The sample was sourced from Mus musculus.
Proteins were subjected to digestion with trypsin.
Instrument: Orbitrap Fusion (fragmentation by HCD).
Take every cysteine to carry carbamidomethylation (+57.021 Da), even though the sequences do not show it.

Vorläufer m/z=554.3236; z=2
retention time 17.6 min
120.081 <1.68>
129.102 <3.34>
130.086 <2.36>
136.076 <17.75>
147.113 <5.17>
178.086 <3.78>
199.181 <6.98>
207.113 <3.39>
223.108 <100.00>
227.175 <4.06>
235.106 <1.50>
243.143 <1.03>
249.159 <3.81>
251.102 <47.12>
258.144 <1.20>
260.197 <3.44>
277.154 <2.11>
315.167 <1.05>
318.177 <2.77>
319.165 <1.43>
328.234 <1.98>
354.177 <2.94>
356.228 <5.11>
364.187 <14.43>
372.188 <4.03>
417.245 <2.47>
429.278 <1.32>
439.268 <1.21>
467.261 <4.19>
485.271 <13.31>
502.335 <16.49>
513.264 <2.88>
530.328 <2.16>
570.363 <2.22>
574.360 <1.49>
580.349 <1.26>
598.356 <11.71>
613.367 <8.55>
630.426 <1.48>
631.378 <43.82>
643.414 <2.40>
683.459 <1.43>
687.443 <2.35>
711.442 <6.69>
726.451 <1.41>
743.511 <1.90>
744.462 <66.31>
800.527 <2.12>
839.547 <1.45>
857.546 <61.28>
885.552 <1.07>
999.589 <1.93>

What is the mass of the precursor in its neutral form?
1106.633 Da, the result of (m/z minus 1.00728) times 2.

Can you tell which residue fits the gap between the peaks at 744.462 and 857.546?
Difference 113.084, in line with leucine or isoleucine (L/I) (residue mass 113.084).

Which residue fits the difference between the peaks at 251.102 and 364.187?
That is a gap of 113.085, so it matches leucine or isoleucine (L/I) (residue mass 113.084).

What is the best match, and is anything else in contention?
SYLLEK[GG]IK (0.99)

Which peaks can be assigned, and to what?
- 129.102: y1-H2O
- 130.086: y1-NH3
- 136.076: immonium Y
- 147.113: y1
- 199.181: internal-LL-CO
- 223.108: a2
- 227.175: internal-LL
- 249.159: internal-YL-CO
- 251.102: b2
- 260.197: y2
- 277.154: internal-YL
- 328.234: internal-K[GG]I-CO
- 354.177: internal-EK[GG]-H2O
- 356.228: internal-K[GG]I
- 364.187: b3
- 372.188: internal-EK[GG]
- 429.278: y6²⁺
- 467.261: internal-LEK[GG]-H2O
- 485.271: internal-LEK[GG]
- 502.335: y3
- 598.356: internal-LLEK[GG]
- 613.367: y4-H2O
- 631.378: y4
- 726.451: y5-H2O
- 744.462: y5
- 857.546: y6

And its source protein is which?
Cytochrome P450 2C39 (Cyp2c39, P56656), residues 242 to 249; it is shared, with other genes numbering 4.